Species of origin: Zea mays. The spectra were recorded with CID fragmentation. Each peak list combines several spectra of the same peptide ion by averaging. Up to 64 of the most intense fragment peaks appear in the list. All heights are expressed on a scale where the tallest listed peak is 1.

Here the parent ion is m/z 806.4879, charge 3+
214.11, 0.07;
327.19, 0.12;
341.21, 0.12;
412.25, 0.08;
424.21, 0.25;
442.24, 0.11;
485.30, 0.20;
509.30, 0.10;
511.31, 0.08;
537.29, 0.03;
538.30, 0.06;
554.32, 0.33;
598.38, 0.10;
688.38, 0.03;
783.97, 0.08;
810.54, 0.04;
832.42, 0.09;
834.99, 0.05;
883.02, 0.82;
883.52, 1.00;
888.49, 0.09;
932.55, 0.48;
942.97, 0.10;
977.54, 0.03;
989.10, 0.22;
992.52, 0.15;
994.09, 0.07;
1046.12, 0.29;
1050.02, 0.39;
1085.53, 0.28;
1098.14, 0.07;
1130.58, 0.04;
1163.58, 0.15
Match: AAALNIVPTSTGAAKAVALVLPQLK - 0.90
Monoisotopic mass: 2416.4417 Da | Share of listed intensity explained: 69% | Cleavages seen: 9 of 24
Assignments:
485.30	y4
598.38	y5
810.54	y7
783.97	y16(2+)
883.02	y18(2+)
932.55	y19(2+)
989.10	y20(2+)
1046.12	y21(2+)
214.11	b3
327.19	b4
554.32	b6
424.21	b5-NH3
537.29	b6-NH3
341.21	internal LNI
412.25	internal ALNI
883.52	y18(2+)+i